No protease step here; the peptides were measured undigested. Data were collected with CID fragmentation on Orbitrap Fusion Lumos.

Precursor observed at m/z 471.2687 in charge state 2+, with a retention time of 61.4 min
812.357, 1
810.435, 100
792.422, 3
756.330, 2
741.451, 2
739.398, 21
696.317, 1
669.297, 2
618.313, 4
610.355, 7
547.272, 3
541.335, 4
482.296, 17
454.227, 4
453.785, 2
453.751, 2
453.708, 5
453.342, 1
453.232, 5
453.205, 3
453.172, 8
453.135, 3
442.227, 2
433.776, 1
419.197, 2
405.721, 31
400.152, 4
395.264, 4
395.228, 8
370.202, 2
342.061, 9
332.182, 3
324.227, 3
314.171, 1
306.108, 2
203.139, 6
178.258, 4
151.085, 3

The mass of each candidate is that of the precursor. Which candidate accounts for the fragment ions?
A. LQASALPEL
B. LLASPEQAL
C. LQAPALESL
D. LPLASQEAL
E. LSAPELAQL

D fits best. Matches among the b and y ions: 1 for A, 4 for B, 1 for C, 10 for D and 1 for E.

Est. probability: 98%
Assignments: {"y2": 203.139, "y3-H2O": 314.171, "b3": 324.227, "y3": 332.182, "b4": 395.264, "y4-H2O": 442.227, "b5": 482.296, "y5": 547.272, "b6": 610.355, "y6": 618.313, "b7": 739.398, "b8-H2O": 792.422, "b8": 810.435}